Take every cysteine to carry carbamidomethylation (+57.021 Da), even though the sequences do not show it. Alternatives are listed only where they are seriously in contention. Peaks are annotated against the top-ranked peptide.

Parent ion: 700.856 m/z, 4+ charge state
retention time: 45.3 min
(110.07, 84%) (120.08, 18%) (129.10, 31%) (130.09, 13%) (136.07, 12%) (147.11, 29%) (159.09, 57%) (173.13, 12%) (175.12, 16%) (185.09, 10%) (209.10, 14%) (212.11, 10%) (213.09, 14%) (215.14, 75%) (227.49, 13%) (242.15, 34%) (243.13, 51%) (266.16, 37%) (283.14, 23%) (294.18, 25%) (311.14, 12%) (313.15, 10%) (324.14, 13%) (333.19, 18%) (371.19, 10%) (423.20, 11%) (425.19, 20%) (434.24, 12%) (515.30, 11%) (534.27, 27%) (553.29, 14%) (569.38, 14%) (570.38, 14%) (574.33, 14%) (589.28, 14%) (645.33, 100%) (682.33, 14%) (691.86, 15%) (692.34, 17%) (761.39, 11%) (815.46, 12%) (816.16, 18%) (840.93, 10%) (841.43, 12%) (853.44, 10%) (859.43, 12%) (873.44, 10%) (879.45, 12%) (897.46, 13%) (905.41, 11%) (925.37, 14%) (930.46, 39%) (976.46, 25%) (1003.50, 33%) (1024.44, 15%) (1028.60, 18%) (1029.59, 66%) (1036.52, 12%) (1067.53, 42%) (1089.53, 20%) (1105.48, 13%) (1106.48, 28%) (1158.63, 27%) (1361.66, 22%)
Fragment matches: 147.11: y1 +K, 333.19: y2 +W, 434.24: y3 +T, 645.33: y5 +PN, 873.44: y7 +LD, 930.46: y8 +G, 1067.53: y9 +H, 534.27: y9^2, 840.93: y15^2, 897.46: y16^2 +L, 1003.50: y18^2 +PD, 853.44: y22^3, 243.13: b2 +IE, 129.10: y1-H2O, 130.09: y1-NH3, 215.14: a2, 185.09: internal PD-CO, 213.09: internal PD, 266.16: internal HK, 313.15: internal PNT, 324.14: internal WH, 423.20: internal HGLD, 425.19: internal TWH, 553.29: internal TWHK, 110.07: imm(H), 159.09: imm(W), 841.43: y15^2 13C
Sequence: IETWHKPDLGTLENVHGLDPNTWK (0.90)
Chemical formula: C127H190N34O38 | Theoretical neutral mass: 2799.3980 Da | Explained intensity: 55% | Protein's organism: Bos taurus | Precursor neutral mass: 2799.395 Da

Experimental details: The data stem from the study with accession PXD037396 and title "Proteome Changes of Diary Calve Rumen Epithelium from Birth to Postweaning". The sample derives from Bos taurus. Recorded for this sample: strain: Holstein; material: rumen epithelium. Cleaved with trypsin. These are HCD spectra acquired on Q Exactive HF.